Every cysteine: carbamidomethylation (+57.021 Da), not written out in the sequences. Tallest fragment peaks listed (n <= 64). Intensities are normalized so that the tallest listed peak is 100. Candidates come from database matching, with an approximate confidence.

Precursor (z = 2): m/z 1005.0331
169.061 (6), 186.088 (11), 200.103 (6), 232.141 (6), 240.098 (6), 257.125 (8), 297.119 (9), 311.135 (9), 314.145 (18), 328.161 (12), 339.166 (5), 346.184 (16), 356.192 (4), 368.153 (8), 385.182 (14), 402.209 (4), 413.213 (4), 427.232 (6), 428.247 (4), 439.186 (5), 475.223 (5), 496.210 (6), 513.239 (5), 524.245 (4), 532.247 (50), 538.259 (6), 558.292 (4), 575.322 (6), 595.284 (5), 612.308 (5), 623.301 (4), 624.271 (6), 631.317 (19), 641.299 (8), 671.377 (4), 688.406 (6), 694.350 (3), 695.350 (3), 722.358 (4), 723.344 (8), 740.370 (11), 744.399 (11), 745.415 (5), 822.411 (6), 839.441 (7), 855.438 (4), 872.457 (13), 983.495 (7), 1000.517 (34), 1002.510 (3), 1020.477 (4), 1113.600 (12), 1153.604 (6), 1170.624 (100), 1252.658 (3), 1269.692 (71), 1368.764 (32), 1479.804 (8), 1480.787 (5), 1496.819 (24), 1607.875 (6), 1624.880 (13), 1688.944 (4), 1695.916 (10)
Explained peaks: y2 +GR 232.141 | y3 +N 346.184 | y4 +E 475.223 | y5 +G 532.247 | y6 +V 631.317 | y7 +L 744.399 | y8 +Q 872.457 | y9 +Q 1000.517 | y10 +I 1113.600 | y11 +G 1170.624 | y12 +V 1269.692 | y13 +V 1368.764 | y14 +Q 1496.819 | y15 +Q 1624.880 | y16 +A 1695.916 | b2 +GQ 186.088 | b3 +Q 314.145 | b4 +A 385.182 | b5 +Q 513.239 | b6 +Q 641.299 | b7 +V 740.370 | b8 +V 839.441 | y8-17 855.438 | y9-17 983.495 | y11-17 1153.604 | y12-17 1252.658 | y14-17 1479.804 | b2-17 169.061 | b3-17 297.119 | b4-17 368.153 | b5-17 496.210 | b6-17 624.271 | b7-18 722.358 | b7-17 723.344 | b8-17 822.411 | int QA 200.103 | int QQ 257.125 | int QQA 328.161 | int QQV 356.192 | int AQQV 427.232
Sequences that fit:
1) GQQAQQVVGIQQLVGENGR [high]
PTMs: none
Formula: C83H141N29O29
Calculated monoisotopic mass: 2008.0450 Da
Share of listed intensity explained: 84%
Order not shown by the fragments: G1-Q2, G18-R19

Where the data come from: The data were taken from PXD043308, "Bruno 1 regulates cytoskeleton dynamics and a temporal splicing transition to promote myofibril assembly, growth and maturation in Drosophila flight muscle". The biological material was derived from Drosophila melanogaster. Proteins were proteolysed with trypsin. Spectra were recorded on Q Exactive HF using HCD fragmentation.